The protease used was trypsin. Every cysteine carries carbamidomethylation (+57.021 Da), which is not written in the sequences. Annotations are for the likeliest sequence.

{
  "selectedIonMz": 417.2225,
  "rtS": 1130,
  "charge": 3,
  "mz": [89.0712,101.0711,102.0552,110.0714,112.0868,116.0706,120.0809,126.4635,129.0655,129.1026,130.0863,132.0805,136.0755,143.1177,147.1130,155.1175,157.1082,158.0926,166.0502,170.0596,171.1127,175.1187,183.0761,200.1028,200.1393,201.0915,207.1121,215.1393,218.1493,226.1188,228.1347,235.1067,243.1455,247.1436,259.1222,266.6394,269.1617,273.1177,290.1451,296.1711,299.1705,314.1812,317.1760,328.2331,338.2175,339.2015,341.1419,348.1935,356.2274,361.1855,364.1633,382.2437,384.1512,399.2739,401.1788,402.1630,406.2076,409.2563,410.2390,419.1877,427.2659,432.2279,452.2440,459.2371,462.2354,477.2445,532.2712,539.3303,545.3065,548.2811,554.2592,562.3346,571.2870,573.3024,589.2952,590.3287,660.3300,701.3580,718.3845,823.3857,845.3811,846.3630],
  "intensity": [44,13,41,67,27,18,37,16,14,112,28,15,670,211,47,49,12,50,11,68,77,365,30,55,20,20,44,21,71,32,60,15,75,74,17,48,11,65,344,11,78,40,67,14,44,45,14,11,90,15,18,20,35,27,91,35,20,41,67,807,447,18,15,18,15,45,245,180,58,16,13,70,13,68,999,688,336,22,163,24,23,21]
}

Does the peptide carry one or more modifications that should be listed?
The answer is no.

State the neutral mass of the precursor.
Multiplying (m/z − 1.00728) by 3 gives a neutral mass of 1248.646 Da.

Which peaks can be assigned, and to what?
y5+ at 589.2952, y3+ at 419.1877, b5+ at 590.3287, Imm-Y at 136.0755, b4+ at 427.2659, y1+ at 175.1187, y2+ at 290.1451, y6+ at 660.3300, y4+ at 532.2712, int. GL-CO at 143.1177, b7+ at 718.3845, y3-H2O+ at 401.1788, b3+ at 356.2274, int. NIA at 299.1705, int. GL at 171.1127, b2+ at 243.1455, a5+ at 562.3346, b5-NH3+ at 573.3024, b4-NH3+ at 410.2390, y2-NH3+ at 273.1177, int. NI at 228.1347, y1-NH3+ at 158.0926, y4++ at 266.6394, b3-NH3+ at 339.2015, int. AY-CO at 207.1121, b3-H2O+ at 338.2175, Imm-E at 102.0552, b4-H2O+ at 409.2563, y3-NH3+ at 402.1630, b2-NH3+ at 226.1188, Imm-R-NH3 at 112.0868, a4+ at 399.2739, y7+ at 823.3857, b7-NH3+ at 701.3580, int. NI-CO at 200.1393, y3-H2O++ at 201.0915, int. NIAY at 462.2354, int. AY at 235.1067, int. AG at 129.0655, a3+ at 328.2331, y5-H2O+ at 571.2870, int. AG-CO at 101.0711, y1-H2O+ at 157.1082, int. IAY at 348.1935

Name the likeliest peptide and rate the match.
KNIAYAGLEDR (prob. 99%)

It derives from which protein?
O-methyltransferase (SMACR_05047, A0A8S8ZZ85), residues 118 to 128.

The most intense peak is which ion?
The peak at m/z 589.2952 is y5+: the last 5 residues (GLEDR), charge 1+.

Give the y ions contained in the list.
y1, y2, y3, y4, y5, y6 and y7.

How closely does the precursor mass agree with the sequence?
Against the calculated m/z of 417.2227, the error is -0.5 ppm.